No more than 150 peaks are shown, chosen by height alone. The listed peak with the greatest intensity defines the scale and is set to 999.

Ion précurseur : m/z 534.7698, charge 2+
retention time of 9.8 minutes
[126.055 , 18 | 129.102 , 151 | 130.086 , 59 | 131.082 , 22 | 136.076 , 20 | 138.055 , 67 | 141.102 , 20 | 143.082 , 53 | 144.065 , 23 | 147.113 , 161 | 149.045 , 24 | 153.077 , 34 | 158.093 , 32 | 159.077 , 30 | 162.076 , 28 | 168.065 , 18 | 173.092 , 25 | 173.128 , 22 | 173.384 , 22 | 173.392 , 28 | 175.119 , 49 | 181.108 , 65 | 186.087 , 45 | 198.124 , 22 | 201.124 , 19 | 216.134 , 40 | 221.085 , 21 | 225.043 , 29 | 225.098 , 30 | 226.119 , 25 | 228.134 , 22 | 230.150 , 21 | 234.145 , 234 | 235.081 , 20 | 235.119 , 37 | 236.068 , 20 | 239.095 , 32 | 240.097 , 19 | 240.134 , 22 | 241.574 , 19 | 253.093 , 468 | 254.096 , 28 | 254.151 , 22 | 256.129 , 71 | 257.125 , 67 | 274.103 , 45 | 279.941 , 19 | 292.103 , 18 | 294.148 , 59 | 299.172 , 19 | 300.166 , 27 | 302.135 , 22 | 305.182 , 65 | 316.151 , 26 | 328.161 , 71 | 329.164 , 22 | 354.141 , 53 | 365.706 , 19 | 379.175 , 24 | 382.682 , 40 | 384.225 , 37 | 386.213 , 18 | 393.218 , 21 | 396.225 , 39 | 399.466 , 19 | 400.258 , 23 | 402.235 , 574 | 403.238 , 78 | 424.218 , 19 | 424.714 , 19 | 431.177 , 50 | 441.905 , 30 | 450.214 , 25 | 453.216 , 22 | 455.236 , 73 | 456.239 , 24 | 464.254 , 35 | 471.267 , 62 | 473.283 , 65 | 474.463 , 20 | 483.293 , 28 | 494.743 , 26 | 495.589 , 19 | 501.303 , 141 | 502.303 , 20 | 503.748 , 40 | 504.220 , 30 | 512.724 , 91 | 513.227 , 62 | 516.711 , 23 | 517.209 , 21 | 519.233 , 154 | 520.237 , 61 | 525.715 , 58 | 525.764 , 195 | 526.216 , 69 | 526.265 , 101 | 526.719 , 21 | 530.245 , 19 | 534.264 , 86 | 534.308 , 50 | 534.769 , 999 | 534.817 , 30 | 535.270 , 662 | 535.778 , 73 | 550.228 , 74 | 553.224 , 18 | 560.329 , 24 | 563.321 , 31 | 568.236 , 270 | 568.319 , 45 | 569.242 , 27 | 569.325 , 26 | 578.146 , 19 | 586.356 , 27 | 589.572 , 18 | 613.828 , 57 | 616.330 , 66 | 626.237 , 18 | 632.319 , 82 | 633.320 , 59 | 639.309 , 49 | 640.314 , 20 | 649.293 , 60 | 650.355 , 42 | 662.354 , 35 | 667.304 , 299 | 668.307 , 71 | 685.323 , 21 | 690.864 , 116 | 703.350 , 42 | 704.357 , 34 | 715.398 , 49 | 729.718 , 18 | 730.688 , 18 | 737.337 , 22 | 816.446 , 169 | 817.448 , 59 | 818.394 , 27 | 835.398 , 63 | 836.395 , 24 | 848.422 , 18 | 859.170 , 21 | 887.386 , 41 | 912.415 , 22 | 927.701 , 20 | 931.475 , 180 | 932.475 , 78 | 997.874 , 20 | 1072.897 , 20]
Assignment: HDTVDVPASK
How sure: 0.99
Matched intensity: 62%; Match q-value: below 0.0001; Neutral mass: 1067.525 Da; Stretches of unproven order: none
Assignments: 129.102 is y1-18, 130.086 is y1-17, 131.082 is int. AS-28, 147.113 is y1, 159.077 is int. AS, 173.128 is int. TV-28, 201.124 is int. TV, 216.134 is y2-18, 225.098 is a2, 234.145 is y2, 235.081 is b2-18, 253.093 is b2, 254.096 is b2 isotope, 256.129 is int. PAS, 305.182 is y3, 316.151 is int. DTV, 354.141 is b3, 382.682 is b7^2, 384.225 is y4-18, 402.235 is y4, 403.238 is y4 isotope, 431.177 is int. DTVD, 483.293 is y5-18, 501.303 is y5, 502.303 is y5 isotope, 525.764 is precursor-18^2, 526.265 is precursor-18^2 isotope, 534.769 is precursor^2, 535.270 is precursor^2 isotope, 550.228 is b5-18, 568.236 is b5, 569.242 is b5 isotope, 616.330 is y6, 639.309 is a6, 640.314 is a6 isotope, 649.293 is b6-18, 667.304 is b6, 668.307 is b6 isotope, 715.398 is y7, 816.446 is y8, 817.448 is y8 isotope, 835.398 is b8, 836.395 is b8 isotope, 931.475 is y9, 932.475 is y9 isotope

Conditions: Label-free metaproteomics of stool microbes from healthy volunteers and ulcerative colitis patients, run in parallel with 16S rRNA sequencing, to find proteins differing between the groups. A subset of samples was also enriched with a biotinylated fluorophosphonate probe to profile active serine hydrolases. The sample: organism: human gut microbiota; material: fecal microbes (stool). Digested with trypsin. Data were collected with HCD fragmentation on Orbitrap Fusion.